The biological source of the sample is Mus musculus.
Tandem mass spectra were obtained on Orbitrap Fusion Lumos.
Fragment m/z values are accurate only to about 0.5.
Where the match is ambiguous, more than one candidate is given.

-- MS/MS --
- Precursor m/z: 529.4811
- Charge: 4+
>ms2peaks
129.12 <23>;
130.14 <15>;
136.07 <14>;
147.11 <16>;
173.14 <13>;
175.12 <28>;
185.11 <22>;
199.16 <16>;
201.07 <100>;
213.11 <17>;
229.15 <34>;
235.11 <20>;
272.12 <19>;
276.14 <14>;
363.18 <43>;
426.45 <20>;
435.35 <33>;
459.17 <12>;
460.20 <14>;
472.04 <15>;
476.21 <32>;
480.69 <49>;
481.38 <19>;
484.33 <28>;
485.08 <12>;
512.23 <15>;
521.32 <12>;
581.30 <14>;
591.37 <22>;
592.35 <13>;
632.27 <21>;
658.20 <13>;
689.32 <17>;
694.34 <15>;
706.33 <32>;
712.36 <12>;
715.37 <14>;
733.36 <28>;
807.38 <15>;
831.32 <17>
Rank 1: VEPPHS[Phospho]SHEDLTDDLSTR [45%] or VEPPHSS[Phospho]HEDLTDDLSTR [45%]
Source protein: Transmembrane protein 94 (Tmem94, Q7TSH8)
Taxon: Mus musculus
Observed mass: 2113.895 Da
Interpreted peaks (best match): y1 +R at 175.12, y2 +T at 276.14, y3 +S at 363.18, y4 +L at 476.21, y5 +D at 591.37, y6 +D at 706.33, y7 +T at 807.38, b2 +VE at 229.15, y6-NH3 at 689.32, a2 at 201.07